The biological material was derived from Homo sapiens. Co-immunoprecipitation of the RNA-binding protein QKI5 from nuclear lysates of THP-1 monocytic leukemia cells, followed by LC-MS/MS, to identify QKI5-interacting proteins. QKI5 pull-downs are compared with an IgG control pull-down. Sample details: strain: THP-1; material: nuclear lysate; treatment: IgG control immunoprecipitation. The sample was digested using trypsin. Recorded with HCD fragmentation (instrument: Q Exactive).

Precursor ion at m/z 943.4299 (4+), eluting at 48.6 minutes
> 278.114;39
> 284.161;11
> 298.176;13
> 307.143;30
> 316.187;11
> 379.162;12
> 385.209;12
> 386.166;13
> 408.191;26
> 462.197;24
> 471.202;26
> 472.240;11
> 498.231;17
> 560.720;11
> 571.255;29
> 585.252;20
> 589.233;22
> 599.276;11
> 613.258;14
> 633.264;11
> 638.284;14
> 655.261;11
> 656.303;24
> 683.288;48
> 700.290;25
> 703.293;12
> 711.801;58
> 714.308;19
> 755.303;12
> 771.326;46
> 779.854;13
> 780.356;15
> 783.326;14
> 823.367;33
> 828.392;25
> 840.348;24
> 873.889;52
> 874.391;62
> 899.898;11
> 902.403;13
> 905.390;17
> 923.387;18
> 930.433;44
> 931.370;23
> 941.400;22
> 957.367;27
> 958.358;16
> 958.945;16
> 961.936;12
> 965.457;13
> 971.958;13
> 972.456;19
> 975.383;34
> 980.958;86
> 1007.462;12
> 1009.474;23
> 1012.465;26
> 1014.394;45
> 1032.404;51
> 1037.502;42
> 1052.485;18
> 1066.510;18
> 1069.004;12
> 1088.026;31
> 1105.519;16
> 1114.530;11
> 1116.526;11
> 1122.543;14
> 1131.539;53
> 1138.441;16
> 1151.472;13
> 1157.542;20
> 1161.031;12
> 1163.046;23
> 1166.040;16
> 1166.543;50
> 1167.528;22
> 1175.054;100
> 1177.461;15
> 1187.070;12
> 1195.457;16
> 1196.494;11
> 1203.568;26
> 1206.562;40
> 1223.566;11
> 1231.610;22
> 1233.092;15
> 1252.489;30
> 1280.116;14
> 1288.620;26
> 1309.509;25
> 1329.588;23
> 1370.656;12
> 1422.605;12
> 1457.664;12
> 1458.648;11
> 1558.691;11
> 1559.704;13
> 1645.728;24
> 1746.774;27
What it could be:
#1 [+57.0215]-TPQNSADC[+57.0215]TYNLSSTLTLTSTQYNSHKEYTC[+57.0215]K (0.50)
Peaks accounted for: 278.114 internal-YN, 298.176 internal-TLT-H2O, 307.143 y2, 316.187 internal-TLT, 379.162 internal-TYN, 408.191 y3, 498.231 b4, 571.255 y4, 613.258 internal-PQNSAD, 638.284 b6-H2O, 656.303 b6, 700.290 y5, 771.326 b7, 779.854 y12 2+, 780.356 y12 2+ iso1, 823.367 y13 2+, 828.392 y6, 873.889 y14 2+, 874.391 y14 2+ iso1, 930.433 y15 2+, 965.457 y7, 971.958 y16-H2O 2+, 972.456 y16-NH3 2+, 980.958 y16 2+, 1014.394 b9-H2O, 1032.404 b9, 1037.502 y17 2+, 1052.485 y8, 1088.026 y18 2+, 1122.543 y19-H2O 2+, 1131.539 y19 2+, 1166.040 y20-H2O 2+, 1175.054 y20 2+, 1177.461 b10-H2O, 1195.457 b10, 1231.610 y21 2+, 1280.116 y22-NH3 2+, 1288.620 y22 2+, 1309.509 b11, 1329.588 y10, 1422.605 b12, 1457.664 y11, 1558.691 y12, 1559.704 y12 iso1, 1645.728 y13, 1746.774 y14